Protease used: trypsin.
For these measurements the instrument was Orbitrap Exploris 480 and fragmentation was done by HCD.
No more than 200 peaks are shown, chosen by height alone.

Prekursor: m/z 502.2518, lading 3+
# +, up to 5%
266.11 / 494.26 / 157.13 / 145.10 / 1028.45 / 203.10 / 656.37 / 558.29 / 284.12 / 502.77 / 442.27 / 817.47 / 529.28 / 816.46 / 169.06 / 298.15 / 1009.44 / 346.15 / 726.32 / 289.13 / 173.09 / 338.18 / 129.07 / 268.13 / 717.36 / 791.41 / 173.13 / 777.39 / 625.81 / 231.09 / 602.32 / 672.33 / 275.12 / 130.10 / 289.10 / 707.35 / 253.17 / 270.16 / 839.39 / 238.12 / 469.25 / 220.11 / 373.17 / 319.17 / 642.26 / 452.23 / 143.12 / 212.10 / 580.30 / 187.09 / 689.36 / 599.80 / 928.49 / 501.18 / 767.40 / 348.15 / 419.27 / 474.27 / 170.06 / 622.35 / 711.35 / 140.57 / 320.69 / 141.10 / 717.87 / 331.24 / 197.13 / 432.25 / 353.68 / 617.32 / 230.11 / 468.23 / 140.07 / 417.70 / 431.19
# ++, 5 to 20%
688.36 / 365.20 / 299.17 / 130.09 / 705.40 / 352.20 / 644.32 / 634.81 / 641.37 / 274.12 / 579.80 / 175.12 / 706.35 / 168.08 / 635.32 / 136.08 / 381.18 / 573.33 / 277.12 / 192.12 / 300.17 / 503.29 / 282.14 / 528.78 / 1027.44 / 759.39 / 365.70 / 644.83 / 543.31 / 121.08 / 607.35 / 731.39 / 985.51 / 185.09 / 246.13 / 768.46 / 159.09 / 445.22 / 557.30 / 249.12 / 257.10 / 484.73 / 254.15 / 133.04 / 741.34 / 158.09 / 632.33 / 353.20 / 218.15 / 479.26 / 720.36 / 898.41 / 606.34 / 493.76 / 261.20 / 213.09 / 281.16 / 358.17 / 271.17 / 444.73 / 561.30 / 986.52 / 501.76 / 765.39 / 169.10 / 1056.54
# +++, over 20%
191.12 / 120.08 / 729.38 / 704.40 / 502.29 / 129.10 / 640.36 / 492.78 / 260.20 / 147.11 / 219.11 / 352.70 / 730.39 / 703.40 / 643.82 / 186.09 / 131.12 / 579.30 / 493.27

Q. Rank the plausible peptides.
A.
1. AFETAGC[Carbamidomethyl]KPPADLK (confidence 99%)

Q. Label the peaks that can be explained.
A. 120.08 immonium F; 121.08 immonium F isotope; 129.10 y1-H2O; 130.09 y1-NH3; 130.10 y1-H2O isotope; 133.04 immonium C(cam); 147.11 y1; 191.12 a2; 192.12 a2 isotope; 212.10 internal TAG-H2O; 219.11 b2; 220.11 b2 isotope; 230.11 internal TAG; 260.20 y2; 261.20 y2 isotope; 284.12 internal PAD; 289.10 internal AGC[Carbamidomethyl]; 320.69 y6 2+; 346.15 internal GC[Carbamidomethyl]K; 348.15 b3; 381.18 internal PPAD; 431.19 b4-H2O; 494.26 internal PPADL; 528.78 y10 2+; 529.28 y10 2+ isotope; 543.31 y5; 579.30 y11 2+; 579.80 y11 2+ isotope; 580.30 y11 2+ 2nd isotope; 634.81 y12-H2O 2+; 635.32 y12-H2O 2+ isotope; 640.36 y6; 641.37 y6 isotope; 643.82 y12 2+; 644.32 y12 2+ isotope; 644.83 y12 2+ 2nd isotope; 717.36 y13 2+; 768.46 y7; 928.49 y8; 985.51 y9; 986.52 y9 isotope; 1056.54 y10

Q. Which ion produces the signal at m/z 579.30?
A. The m/z 579.30 peak is y11 2+, meaning the last 11 residues (TAGCKPPADLK), charge 2+.

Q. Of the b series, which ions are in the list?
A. b2 and b3.

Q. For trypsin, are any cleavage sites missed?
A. None present.

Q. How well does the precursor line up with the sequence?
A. Referenced to the computed m/z of 502.2537, the error is -3.7 ppm.